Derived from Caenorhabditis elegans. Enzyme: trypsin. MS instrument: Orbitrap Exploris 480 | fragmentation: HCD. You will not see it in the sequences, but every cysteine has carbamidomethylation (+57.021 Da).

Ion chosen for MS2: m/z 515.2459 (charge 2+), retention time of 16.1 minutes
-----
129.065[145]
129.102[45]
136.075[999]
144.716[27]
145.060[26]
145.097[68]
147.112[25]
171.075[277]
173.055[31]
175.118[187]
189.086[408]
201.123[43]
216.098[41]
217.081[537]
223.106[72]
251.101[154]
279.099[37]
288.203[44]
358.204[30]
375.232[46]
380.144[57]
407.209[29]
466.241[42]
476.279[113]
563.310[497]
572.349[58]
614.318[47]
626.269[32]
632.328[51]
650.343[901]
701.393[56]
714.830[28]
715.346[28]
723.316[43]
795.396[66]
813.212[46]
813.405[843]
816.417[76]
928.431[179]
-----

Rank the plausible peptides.
- TDYSSTSIR [high]

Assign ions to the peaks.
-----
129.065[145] ?
129.102[45] ?
136.075[999] immonium Y
144.716[27] ?
145.060[26] ?
145.097[68] ?
147.112[25] ?
171.075[277] ?
173.055[31] ?
175.118[187] y1
189.086[408] a2
201.123[43] int SI
216.098[41] ?
217.081[537] b2
223.106[72] int YS-CO
251.101[154] int YS
279.099[37] ?
288.203[44] y2
358.204[30] y3-NH3
375.232[46] y3
380.144[57] b3
407.209[29] y7 2+
466.241[42] ?
476.279[113] y4
563.310[497] y5
572.349[58] ?
614.318[47] ?
626.269[32] ?
632.328[51] y6-H2O
650.343[901] y6
701.393[56] ?
714.830[28] ?
715.346[28] ?
723.316[43] ?
795.396[66] y7-H2O
813.212[46] ?
813.405[843] y7
816.417[76] ?
928.431[179] y8
-----

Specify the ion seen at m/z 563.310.
The m/z 563.310 peak is y5, meaning the last 5 residues (STSIR), charge 1+.